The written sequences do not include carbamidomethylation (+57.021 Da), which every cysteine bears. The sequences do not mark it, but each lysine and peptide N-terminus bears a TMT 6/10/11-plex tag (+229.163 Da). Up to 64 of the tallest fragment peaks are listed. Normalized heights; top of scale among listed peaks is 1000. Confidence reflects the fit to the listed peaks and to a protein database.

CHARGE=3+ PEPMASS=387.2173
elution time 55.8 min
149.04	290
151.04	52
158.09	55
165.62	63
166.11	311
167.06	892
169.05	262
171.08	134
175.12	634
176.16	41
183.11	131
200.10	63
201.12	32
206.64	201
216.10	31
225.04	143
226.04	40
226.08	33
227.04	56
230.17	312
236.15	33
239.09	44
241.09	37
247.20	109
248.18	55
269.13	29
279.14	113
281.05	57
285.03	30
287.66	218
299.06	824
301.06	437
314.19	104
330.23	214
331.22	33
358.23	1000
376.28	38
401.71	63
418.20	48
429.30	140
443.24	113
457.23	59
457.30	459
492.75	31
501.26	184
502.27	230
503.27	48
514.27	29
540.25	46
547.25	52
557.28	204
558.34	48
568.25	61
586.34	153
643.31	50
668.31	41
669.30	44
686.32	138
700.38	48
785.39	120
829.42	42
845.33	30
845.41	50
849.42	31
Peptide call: QVENERR
Confidence: firm
Other candidates: -
Modified residues: only the fixed ones
Monoisotopic mass: 1158.6308 Da
Precursor mass error: -0.6 ppm
Share of listed intensity explained: 47%
Backbone bonds with an ion: 6 of 6
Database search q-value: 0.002
Protein match: Pinin (PNN, Q9H307)
Neutral mass: 1158.630 Da
Stretches of unproven order: none
Fragment ions: 358.23 b1, 175.12 y1, 457.30 b2, 230.17 intact tag, 166.11 y2^2, 287.66 y4^2, 330.23 a1, 557.28 y4-NH3, 586.34 b3, 429.30 a2, 686.32 y5-NH3, 785.39 y6-NH3, 279.14 y4-NH3^2, 443.24 y3-NH3, 314.19 y2-NH3, 401.71 y6^2, 158.09 y1-NH3, 700.38 b4, 558.34 a3, 829.42 b5, 331.22 y2

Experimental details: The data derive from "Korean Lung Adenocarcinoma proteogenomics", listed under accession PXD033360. Organism(s): Homo sapiens. Sample conditions: material: lung tissue; clinical group: never-smoker lung adenocarcinoma without EGFR or ALK alteration; extract: tryptic peptides, high-pH reversed-phase fraction, global proteome; fraction: 11. The sample was digested using trypsin. Mass spectrometer Q Exactive, fragmentation HCD.